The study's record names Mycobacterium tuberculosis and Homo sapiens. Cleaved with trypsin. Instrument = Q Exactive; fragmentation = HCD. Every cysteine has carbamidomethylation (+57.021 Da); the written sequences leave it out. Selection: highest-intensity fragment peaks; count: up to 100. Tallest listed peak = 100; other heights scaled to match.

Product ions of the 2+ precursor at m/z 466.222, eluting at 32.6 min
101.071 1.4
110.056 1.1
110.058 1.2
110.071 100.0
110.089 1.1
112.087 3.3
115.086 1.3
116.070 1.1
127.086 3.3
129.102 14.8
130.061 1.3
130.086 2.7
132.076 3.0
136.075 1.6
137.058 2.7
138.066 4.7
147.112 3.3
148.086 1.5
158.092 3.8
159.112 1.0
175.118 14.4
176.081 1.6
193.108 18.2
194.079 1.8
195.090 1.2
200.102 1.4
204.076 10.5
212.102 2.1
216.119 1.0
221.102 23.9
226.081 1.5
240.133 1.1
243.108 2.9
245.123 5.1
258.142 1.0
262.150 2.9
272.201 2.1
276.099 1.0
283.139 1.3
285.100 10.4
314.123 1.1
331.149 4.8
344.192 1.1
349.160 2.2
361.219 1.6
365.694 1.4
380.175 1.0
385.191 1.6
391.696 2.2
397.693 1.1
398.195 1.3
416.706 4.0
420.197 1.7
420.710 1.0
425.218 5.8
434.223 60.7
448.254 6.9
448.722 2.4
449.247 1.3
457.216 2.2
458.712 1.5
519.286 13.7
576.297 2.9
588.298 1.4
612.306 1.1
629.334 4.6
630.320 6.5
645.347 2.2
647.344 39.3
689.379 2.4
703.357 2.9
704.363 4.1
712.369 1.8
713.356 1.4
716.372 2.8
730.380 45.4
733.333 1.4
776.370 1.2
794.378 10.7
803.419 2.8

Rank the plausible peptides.
HM[+15.9949]QASVSR
Confidence in the match: secure, 99%

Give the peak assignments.
Q immonium = 101.071 | H immonium = 110.071 | R-17 immonium = 112.087 | y(1)-17 = 158.092 | y(1) = 175.118 | internal QA = 200.102 | b(2)-64 = 221.102 | internal ASV-18 = 240.133 | y(2)-17 = 245.123 | internal ASV = 258.142 | y(2) = 262.150 | internal M[+15.9949]Q = 276.099 | b(2) = 285.100 | y(3)-17 = 344.192 | b(3)-64 = 349.160 | y(3) = 361.219 | y(7)-64(2+) = 365.694 | y(7)(2+) = 397.693 | b(4)-64 = 420.197 | prec-64(2+) = 434.223 | y(4) = 448.254 | prec-18(2+) = 457.216 | y(5) = 519.286 | y(6)-18 = 629.334 | y(6)-17 = 630.320 | y(6) = 647.344 | y(7)-64 = 730.380 | y(7)-18 = 776.370 | y(7) = 794.378

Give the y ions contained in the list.
y1, y2, y3, y4, y5, y6 and y7.

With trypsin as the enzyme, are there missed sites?
No.

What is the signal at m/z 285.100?
The identity of the m/z 285.100 peak is b(2): the first 2 residues (HM), charge 1+.

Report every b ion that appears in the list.
b2.